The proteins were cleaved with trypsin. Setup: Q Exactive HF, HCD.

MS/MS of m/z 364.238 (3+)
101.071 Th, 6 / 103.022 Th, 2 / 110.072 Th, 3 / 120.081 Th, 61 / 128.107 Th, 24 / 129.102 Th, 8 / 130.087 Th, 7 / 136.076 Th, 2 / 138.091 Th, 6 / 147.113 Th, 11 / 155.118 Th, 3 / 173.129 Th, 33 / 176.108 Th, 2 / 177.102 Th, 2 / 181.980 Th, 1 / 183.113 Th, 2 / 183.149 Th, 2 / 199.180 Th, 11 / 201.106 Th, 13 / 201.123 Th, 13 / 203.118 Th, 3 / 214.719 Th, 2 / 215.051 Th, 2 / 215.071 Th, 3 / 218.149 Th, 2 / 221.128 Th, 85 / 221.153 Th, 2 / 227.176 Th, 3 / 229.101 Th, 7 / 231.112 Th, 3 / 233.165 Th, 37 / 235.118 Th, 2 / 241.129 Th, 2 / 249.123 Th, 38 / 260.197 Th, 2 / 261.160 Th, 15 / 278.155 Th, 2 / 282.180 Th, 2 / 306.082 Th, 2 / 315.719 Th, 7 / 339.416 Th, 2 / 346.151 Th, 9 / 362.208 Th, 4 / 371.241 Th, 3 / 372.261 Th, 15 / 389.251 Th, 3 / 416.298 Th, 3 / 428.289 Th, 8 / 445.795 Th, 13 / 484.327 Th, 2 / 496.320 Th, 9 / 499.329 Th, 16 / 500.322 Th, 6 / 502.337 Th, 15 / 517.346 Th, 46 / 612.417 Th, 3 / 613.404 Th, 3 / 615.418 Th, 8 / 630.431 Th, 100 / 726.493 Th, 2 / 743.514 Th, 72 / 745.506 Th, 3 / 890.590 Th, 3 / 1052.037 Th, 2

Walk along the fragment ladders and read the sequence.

Charge 3+ and m/z 364.238 put the neutral mass of the precursor at 1089.692 Da.

From the C-terminus, the y series, with water plus one proton (19.018) as its origin:
y1 147.113: +128.095 = K
y2 260.197: +113.084 = L/I
y3 416.298: +156.101 = R
y4 517.346: +101.048 = T
y5 630.431: +113.085 = L/I
y6 743.514: +113.083 = L/I
y7 890.590: +147.076 = F
Remainder from the last y ion to MH+: 200.11 = a mass that would fit L/I + S, or T + V

That gives [gap 200.11]FLLTRLK; these steps do not settle the rest. Each L may be isoleucine.

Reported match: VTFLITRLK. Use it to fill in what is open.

200.11: VT, 200.116 by calculation
Total: 1089.691 Da calculated, 1089.692 Da from the precursor.

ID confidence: near certain, 99%
Fragment annotation:
- imm(F), 120.081
- y1-H2O+, 129.102
- y1-NH3+, 130.087
- y1+, 147.113
- a2+, 173.129
- b2-H2O+, 183.113
- internal LI-CO, 199.180
- b2+, 201.123
- internal TF-CO, 221.128
- internal LI, 227.176
- internal TF-H2O, 231.112
- internal FL-CO, 233.165
- internal TF, 249.123
- y2+, 260.197
- internal FL, 261.160
- y5++, 315.719
- internal TFL, 362.208
- internal ITR, 371.241
- y6++, 372.261
- y3+, 416.298
- y7++, 445.795
- internal LITR, 484.327
- y8++, 496.320
- y4-NH3+, 500.322
- y4+, 517.346
- y5-H2O+, 612.417
- y5-NH3+, 613.404
- y5+, 630.431
- y6-NH3+, 726.493
- y6+, 743.514
- y7+, 890.590